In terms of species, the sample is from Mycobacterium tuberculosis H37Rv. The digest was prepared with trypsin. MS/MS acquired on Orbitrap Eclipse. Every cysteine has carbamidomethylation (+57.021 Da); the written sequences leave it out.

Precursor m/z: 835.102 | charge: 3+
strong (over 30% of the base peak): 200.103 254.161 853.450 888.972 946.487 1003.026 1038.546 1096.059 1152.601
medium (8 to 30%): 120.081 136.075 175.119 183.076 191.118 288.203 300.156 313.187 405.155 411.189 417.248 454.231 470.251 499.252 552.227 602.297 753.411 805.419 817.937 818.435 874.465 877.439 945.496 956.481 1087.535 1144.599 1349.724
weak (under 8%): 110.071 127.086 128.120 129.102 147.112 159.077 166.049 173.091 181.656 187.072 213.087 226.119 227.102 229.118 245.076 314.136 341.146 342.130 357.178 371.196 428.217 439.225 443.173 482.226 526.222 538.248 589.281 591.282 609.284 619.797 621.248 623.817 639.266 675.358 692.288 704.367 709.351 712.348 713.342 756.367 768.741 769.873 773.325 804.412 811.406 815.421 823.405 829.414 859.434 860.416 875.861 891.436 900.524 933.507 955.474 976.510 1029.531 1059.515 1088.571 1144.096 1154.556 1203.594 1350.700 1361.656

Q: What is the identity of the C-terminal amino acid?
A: Arginine (R)

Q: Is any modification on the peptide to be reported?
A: No, none to report.

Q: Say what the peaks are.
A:
- y1 +R, 175.119
- y2 +I, 288.203
- y3 +E, 417.248
- y8, 874.465
- y9 +A, 945.496
- y13, 1349.724
- y13²⁺, 675.358
- y14²⁺ +R, 753.411
- y15²⁺ +E, 817.937
- y16²⁺ +A, 853.450
- y17²⁺ +A, 888.972
- y18²⁺ +D, 946.487
- y19²⁺ +L, 1003.026
- y20²⁺ +A, 1038.546
- y21²⁺ +D, 1096.059
- y22²⁺ +L, 1152.601
- y22³⁺, 768.741
- b2 +AQ, 200.103
- b3 +L, 313.187
- b4 +D, 428.217
- b5 +A, 499.252
- b16²⁺, 815.421
- y20-H2O²⁺, 1029.531
- y21-NH3²⁺, 1087.535
- y22-NH3²⁺, 1144.096
- b2-NH3, 183.076
- b4-NH3, 411.189
- b5-NH3, 482.226
- b7-H2O, 709.351
- parent-NH3³⁺, 829.414
- internal AS, 159.077
- internal DA, 187.072
- internal LD, 229.118
- internal DE, 245.076
- internal RP, 254.161
- internal LDA, 300.156
- internal QLD, 357.178
- internal ALDA, 371.196
- immonium H, 110.071
- y15²⁺ isotope, 818.435
- y22-NH3²⁺ isotope, 1144.599

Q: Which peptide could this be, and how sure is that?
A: AQLDALDAAERPGHLASAIADEIR (very strong)